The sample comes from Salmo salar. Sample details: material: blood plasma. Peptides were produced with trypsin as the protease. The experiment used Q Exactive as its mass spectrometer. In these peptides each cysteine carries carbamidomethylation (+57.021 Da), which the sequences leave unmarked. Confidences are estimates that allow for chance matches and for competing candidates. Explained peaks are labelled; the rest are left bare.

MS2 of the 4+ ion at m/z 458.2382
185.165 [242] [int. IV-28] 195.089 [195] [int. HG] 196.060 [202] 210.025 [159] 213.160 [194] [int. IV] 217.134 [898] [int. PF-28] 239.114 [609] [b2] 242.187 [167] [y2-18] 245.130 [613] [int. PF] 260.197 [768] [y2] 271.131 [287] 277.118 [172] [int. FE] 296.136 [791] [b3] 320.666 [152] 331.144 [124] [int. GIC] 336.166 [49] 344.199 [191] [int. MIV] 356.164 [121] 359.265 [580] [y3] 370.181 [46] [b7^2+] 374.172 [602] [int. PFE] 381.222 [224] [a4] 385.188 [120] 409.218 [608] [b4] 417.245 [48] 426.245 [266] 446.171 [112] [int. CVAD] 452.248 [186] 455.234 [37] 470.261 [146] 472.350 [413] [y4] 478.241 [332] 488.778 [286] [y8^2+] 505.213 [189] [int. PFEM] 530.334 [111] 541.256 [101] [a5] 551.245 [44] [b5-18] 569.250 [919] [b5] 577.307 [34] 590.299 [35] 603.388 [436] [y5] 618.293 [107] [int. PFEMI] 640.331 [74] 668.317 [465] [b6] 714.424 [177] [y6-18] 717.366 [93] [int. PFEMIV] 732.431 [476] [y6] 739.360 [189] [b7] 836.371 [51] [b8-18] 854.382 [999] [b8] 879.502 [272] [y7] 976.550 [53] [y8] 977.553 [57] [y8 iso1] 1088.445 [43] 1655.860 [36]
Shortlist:
- THGICVADPFEMIVLK, 99%
Precursor mass error: +1.2 ppm; Intensity explained: 84%; Cleavages seen: 13 of 15; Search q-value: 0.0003; Neutral mass: 1828.924 Da; Residues the ladder does not order: T1-H2, L15-K16